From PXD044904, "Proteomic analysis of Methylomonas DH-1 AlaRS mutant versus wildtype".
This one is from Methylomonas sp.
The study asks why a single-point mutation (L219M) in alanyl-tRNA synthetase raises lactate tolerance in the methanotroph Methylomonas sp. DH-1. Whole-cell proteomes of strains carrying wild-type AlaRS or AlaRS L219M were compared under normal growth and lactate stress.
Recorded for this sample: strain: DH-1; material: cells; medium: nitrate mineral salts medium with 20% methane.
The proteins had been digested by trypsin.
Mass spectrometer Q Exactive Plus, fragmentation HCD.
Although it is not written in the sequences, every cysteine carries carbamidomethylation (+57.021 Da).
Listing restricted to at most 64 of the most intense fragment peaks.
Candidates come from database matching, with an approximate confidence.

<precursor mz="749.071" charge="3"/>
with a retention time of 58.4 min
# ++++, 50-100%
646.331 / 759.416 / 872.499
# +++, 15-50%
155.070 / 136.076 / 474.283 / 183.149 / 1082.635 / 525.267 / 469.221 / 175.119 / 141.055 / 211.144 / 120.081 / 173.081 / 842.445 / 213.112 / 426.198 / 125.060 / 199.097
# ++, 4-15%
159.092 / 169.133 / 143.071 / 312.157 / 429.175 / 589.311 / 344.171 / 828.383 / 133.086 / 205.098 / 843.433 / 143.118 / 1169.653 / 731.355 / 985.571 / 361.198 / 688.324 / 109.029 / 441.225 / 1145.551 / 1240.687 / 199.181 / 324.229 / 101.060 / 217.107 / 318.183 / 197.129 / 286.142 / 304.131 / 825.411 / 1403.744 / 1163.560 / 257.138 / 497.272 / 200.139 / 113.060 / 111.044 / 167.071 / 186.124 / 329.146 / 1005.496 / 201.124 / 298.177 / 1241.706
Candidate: FGIPVDNVYASPILLGDIWR
How sure: secure
Molecular formula: C107H161N25O28 | Explained intensity: 66% | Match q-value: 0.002
Assigned peaks: 646.331 -> y5, 759.416 -> y6, 872.499 -> y7, 136.076 -> imm(Y), 474.283 -> y3, 183.149 -> internal IP-CO, 1082.635 -> y9, 525.267 -> internal PVDNV, 175.119 -> y1, 211.144 -> internal IP, 120.081 -> imm(F), 842.445 -> b8, 426.198 -> internal PVDN, 159.092 -> imm(W), 169.133 -> internal PV-CO, 312.157 -> internal PVD, 589.311 -> y4, 344.171 -> y2-NH3, 205.098 -> b2, 1169.653 -> y10, 985.571 -> y8, 361.198 -> y2, 1145.551 -> b11-H2O, 1240.687 -> y11, 324.229 -> internal PIL, 318.183 -> b3, 197.129 -> internal PV, 286.142 -> internal LGD, 825.411 -> b8-NH3, 1403.744 -> y12, 1163.560 -> b11, 329.146 -> internal VDN, 1005.496 -> b9, 298.177 -> internal SPI